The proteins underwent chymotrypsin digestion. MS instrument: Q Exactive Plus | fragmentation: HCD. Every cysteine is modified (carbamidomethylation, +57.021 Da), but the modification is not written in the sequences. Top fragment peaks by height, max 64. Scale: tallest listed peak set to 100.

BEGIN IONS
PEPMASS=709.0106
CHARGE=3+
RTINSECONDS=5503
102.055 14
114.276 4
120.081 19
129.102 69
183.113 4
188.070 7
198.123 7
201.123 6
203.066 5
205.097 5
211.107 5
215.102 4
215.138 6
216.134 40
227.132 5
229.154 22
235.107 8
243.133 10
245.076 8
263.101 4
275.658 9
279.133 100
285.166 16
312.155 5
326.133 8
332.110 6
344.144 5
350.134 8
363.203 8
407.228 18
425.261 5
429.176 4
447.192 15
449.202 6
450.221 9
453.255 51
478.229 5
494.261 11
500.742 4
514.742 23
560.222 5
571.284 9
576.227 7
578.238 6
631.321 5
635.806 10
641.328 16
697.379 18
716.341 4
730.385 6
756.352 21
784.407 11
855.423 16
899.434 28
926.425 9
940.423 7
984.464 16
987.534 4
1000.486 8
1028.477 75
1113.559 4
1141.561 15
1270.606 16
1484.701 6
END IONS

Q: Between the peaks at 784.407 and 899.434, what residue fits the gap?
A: gap=115.027; residue=aspartate (D); residue mass=115.027

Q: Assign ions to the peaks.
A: {"y2 +PY": 279.133, "y3 +K": 407.228, "y4 +S": 494.261, "y5 +F": 641.328, "y6 +D": 756.352, "y7 +V": 855.423, "y8 +E": 984.464, "b2 +RQ": 285.166, "b4 +PA": 453.255, "b4²⁺": 227.132, "b5²⁺ +P": 275.658, "b6 +F": 697.379, "b7 +S": 784.407, "b8 +D": 899.434, "b8²⁺": 450.221, "b9 +E": 1028.477, "b9²⁺": 514.742, "b10 +I": 1141.561, "b10²⁺": 571.284, "b11 +E": 1270.606, "b11²⁺": 635.806, "b13 +VD": 1484.701, "a4": 425.261, "a9": 1000.486, "a10": 1113.559, "internal-SK-H2O": 198.123, "internal-SD": 203.066, "internal-VD": 215.102, "internal-EI-CO": 215.138, "internal-SK": 216.134, "internal-FS": 235.107, "internal-EI": 243.133, "internal-DE": 245.076, "internal-DF": 263.101, "internal-EVD-H2O": 326.133, "internal-SDE": 332.110, "internal-EVD": 344.144, "internal-FSD": 350.134, "internal-FSK": 363.203, "internal-VDFS": 449.202, "internal-DFSK": 478.229, "internal-PFSDE": 576.227, "imm E": 102.055, "imm F": 120.081}

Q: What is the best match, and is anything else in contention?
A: RQPAPFSDEIEVDFSKPY
P(correct): 99%
Next best: -

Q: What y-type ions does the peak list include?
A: y2, y3, y4, y5, y6, y7 and y8.

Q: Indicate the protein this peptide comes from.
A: Choline-phosphate cytidylyltransferase A (PCYT1A, P49585), residues 42 to 59.

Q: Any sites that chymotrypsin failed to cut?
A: 2 skipped, after F6 and F14.